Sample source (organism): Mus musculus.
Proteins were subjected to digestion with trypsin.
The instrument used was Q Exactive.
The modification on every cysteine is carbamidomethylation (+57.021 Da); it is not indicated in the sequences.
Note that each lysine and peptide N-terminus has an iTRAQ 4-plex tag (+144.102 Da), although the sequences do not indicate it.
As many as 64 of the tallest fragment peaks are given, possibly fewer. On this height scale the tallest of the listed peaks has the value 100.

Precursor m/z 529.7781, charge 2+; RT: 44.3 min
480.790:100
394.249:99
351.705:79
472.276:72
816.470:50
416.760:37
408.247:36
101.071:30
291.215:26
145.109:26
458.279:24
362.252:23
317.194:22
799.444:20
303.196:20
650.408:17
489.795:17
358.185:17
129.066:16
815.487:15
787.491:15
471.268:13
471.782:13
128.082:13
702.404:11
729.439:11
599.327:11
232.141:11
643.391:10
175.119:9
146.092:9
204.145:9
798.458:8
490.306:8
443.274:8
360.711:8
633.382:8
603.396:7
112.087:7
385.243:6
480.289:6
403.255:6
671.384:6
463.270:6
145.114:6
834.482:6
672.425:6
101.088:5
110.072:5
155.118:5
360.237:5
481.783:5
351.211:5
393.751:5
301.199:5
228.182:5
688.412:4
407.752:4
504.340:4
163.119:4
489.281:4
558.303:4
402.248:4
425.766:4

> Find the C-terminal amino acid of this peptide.
Lysine, K.

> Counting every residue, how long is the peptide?
The peptide has 7 residues.

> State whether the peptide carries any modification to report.
Yes. Present: phosphorylation on S3.

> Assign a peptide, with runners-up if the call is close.
SGS(+79.97)IQAK
Reliability: confident

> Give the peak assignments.
291.215 (y1) | 362.252 (y2) | 490.306 (y3) | 603.396 (y4) | 232.141 (b1) | 672.425 (y5-H3PO4) | 729.439 (y6-H3PO4) | 358.185 (b3-H3PO4) | 471.268 (b4-H3PO4) | 599.327 (b5-H3PO4) | 204.145 (a1) | 480.790 (p-H3PO4 2+) | 101.071 (Imm-Q) | 145.109 (intact tag)

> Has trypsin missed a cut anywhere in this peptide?
Missed sites: 0.